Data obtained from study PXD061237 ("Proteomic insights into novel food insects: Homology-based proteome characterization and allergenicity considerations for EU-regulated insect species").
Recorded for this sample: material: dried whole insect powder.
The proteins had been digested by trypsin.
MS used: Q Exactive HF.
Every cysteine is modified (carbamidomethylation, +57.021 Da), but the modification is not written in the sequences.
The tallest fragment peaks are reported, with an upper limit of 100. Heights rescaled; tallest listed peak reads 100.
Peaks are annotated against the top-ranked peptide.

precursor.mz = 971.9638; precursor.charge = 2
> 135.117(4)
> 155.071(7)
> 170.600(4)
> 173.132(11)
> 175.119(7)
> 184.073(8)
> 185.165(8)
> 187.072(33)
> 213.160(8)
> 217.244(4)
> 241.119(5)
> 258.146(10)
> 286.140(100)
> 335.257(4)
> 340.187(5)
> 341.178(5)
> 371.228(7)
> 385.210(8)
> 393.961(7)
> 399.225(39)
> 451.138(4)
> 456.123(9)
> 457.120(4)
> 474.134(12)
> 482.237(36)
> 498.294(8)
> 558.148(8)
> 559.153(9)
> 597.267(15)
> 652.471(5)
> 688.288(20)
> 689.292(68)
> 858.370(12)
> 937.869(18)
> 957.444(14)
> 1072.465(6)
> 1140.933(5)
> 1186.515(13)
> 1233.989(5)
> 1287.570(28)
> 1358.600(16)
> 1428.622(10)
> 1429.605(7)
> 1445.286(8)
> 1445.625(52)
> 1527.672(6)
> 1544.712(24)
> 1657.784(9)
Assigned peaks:
175.12,y(1) +R
482.24,y(4) +GSY
597.27,y(5) +D
858.37,y(7) +NF
957.44,y(8) +V
1072.47,y(9) +D
1186.52,y(10) +N
1287.57,y(11) +T
1358.60,y(12) +A
1445.63,y(13) +S
1544.71,y(14) +V
1657.78,y(15) +I
187.07,b(2) +DA
286.14,b(3) +V
399.23,b(4) +I
498.29,b(5) +V
1527.67,y(14)-17
258.15,a(3)
371.23,a(4)
185.17,int. VI-28
213.16,int. VI
Match: DAVIVSATNDVNFDGSYR (confidence 0.99)
Modifications: none
Molecular formula: C83H127N23O31
Monoisotopic mass: 1941.9068 Da
Intensity explained: 63%
Protein: Endocuticle structural glycoprotein Abd-3 (Abd-3, A0A222NTA2)
Observed mass: 1941.913 Da